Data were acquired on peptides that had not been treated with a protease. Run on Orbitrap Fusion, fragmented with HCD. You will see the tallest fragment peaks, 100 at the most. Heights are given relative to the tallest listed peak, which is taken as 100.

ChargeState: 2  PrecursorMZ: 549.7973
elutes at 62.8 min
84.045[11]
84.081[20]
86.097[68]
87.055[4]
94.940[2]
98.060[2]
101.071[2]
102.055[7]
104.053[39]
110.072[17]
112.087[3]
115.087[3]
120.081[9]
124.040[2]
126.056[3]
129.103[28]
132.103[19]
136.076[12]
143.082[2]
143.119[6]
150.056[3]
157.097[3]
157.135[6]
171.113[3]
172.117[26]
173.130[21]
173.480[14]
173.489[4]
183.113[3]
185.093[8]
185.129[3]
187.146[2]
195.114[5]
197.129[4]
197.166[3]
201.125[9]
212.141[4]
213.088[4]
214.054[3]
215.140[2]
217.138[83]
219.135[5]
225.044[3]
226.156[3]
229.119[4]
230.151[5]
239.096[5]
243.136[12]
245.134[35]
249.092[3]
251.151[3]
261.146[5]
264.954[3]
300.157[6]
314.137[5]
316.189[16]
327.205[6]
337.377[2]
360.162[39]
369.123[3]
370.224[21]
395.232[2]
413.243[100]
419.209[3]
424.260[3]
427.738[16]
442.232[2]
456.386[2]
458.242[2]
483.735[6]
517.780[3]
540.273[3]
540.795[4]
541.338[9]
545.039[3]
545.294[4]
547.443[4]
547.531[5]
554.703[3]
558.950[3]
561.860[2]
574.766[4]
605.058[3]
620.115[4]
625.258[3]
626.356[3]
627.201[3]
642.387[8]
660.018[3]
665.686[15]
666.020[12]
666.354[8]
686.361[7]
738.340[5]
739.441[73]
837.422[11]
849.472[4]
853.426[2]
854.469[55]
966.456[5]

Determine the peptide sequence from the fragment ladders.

Neutral mass 1097.580 Da (precursor m/z 549.7973, 2+).

y series, reading in from the C-terminus, initial value water plus a proton (19.018):
y1 132.103: +113.085 = L/I
y2 219.135: +87.032 = S
y3 316.189: +97.054 = P
y4 413.243: +97.054 = P
y5 541.338: +128.095 = K
y6 642.387: +101.049 = T
y7 739.441: +97.054 = P
y8 854.469: +115.028 = D
Beyond the last y ion, up to the whole peptide (MH+): 244.12 = perhaps F + P, or L/I + M (order unknown)

Here is the b series, read from the N-terminus and starting from a proton (1.007):
b2 245.134: +244.127 = perhaps F + P, or L/I + M (order unknown)
b3 360.162: +115.028 = D
b ion 686.361: +326.199 = residues not identified by this step

Together the steps give (244.127 Da)DPTKPPSL, with each open stretch written as its mass. Each L may be isoleucine.

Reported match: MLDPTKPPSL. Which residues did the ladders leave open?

Gap 244.127 -> ML (244.125)
The peptide's calculated mass is 1097.579 Da.

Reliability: 99%
Labelled peaks: 413.243: y4, 217.138: a2, 739.441: y7, 86.097: imm. L/I, 854.469: y8, 104.053: imm. M, 360.162: b3, 245.134: b2, 370.224: y7++, 84.081: imm. K-NH3, 132.103: y1, 427.738: y8++, 316.189: y3, 541.338: y5, 201.125: y2-H2O, 185.093: int. PS, 642.387: y6, 686.361: b6, 327.205: int. PTK, 230.151: int. TK, 314.137: int. DPT, 219.135: y2, 195.114: int. PP, 213.088: int. DP, 229.119: int. LD, 540.795: p-H2O++, 212.141: int. TK-H2O, 157.097: int. PS-CO, 424.260: int. PTKP, 226.156: int. KP, 395.232: y4-H2O, 442.232: int. DPTK